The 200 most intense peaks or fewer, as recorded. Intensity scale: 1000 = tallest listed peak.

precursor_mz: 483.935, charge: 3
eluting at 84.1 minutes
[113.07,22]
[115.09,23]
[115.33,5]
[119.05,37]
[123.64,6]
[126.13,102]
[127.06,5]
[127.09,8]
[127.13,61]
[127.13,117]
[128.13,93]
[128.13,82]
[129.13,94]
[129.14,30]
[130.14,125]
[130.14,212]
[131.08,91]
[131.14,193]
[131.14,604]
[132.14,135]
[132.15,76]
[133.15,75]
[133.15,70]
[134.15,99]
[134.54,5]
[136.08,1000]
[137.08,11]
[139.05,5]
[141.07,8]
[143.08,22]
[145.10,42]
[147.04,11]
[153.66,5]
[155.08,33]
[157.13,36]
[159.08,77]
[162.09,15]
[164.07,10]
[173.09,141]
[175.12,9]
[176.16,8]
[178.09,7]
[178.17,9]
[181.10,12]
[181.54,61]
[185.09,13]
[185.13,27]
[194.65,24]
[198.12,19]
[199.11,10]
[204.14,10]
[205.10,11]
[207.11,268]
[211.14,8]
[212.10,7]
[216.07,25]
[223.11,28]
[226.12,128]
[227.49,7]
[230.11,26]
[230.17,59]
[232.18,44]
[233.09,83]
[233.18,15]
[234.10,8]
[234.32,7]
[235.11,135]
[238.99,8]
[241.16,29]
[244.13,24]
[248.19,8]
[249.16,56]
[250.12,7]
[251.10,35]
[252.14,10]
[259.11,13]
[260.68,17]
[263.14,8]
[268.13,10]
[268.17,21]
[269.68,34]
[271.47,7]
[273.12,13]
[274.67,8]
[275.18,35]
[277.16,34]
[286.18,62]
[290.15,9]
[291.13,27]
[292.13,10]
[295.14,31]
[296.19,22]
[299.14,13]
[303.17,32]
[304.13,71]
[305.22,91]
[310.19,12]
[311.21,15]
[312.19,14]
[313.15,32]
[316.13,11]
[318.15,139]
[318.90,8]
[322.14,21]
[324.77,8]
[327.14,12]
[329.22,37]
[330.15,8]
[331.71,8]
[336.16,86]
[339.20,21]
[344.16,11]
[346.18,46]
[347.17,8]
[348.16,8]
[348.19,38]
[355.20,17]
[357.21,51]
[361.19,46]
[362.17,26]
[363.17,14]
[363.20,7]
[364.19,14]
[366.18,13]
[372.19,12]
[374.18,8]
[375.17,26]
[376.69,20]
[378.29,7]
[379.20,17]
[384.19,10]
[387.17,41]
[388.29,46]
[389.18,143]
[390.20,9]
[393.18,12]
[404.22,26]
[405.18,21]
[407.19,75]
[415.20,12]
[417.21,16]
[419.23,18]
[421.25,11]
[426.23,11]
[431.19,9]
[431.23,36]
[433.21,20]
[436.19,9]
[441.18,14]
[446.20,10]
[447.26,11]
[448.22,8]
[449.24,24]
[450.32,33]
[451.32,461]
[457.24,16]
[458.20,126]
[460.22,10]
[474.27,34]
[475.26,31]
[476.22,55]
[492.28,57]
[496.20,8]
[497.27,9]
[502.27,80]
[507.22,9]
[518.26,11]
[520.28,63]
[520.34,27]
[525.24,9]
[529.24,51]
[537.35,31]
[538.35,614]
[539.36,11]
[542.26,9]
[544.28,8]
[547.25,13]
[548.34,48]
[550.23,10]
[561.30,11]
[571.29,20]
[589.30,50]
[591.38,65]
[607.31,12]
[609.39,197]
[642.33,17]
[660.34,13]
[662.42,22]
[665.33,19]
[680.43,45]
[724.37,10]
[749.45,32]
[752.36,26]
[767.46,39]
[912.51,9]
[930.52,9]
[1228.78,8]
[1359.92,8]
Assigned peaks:
y1+ 451.32
y2+ 538.35
y2++ 269.68
y3+ 609.39
y4+ 680.43
y5+ 767.46
y6+ 930.52
b2+ 235.11
b3+ 336.16
b4+ 407.19
b5+ 520.28
y2-H2O+ 520.34
y2-H2O++ 260.68
y3-H2O+ 591.38
y3-H2O++ 296.19
y4-H2O+ 662.42
y4-H2O++ 331.71
y5-H2O+ 749.45
y6-H2O+ 912.51
b3-H2O+ 318.15
b4-H2O+ 389.18
b5-H2O+ 502.27
b6-H2O+ 665.33
b7-H2O+ 752.36
a2+ 207.11
a4+ 379.20
a5+ 492.28
int(AA-CO) 115.09
int(SA-CO) 131.08
int(SA-H2O) 141.07
int(AA) 143.08
int(AT-CO) 145.10
int(AT-H2O) 155.08
int(AL-CO) 157.13
int(SA) 159.08
int(AT) 173.09
int(AL) 185.13
int(SAA-H2O) 212.10
int(YS-CO) 223.11
int(ATA-H2O) 226.12
int(SAA) 230.11
int(YS-H2O) 233.09
int(ATA) 244.13
int(LY-CO) 249.16
int(YS) 251.10
int(TAL-H2O) 268.17
int(LY) 277.16
int(TAL) 286.18
int(YSA-H2O) 304.13
int(YSA) 322.14
int(LYS-H2O) 346.18
int(ALY) 348.19
int(ATAL) 357.21
int(LYS) 364.19
int(YSAA) 393.18
int(TALY) 449.24
immonium Y 136.08
intact tag 305.22
reporter 126.13
reporter 127.13
reporter 127.13
reporter 128.13
reporter 128.13
reporter 129.13
reporter 129.14
reporter 130.14
reporter 130.14
reporter 131.14
reporter 131.14
reporter 132.14
reporter 132.15
reporter 133.15
reporter 133.15
reporter 134.15
immonium Y iso1 137.08
int(YS-H2O) iso1 234.10
y2+ iso1 539.36
Best match: YATALYSAASK(+304.21)
Est. probability: 0.99
Not ruled out: none found
Elemental formula: C60[13C]7H105N13[15N]2O20
Theoretical neutral mass: 1448.7836 Da
Explained intensity: 77%
Cleavages seen: 9 of 10
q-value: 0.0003
Species: Mus musculus
Precursor neutral mass: 1448.783 Da
Stretches of unproven order: Y1-A2

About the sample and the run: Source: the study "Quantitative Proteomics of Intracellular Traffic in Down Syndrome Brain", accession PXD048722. Organism: Mus musculus. Sample conditions: strain: Ts65Dn x B6C3F1 offspring; material: cerebral cortex synaptic fraction; extract: Triton-insoluble synaptic fraction. Peptides were generated by digestion with trypsin. For these measurements the instrument was Orbitrap Fusion.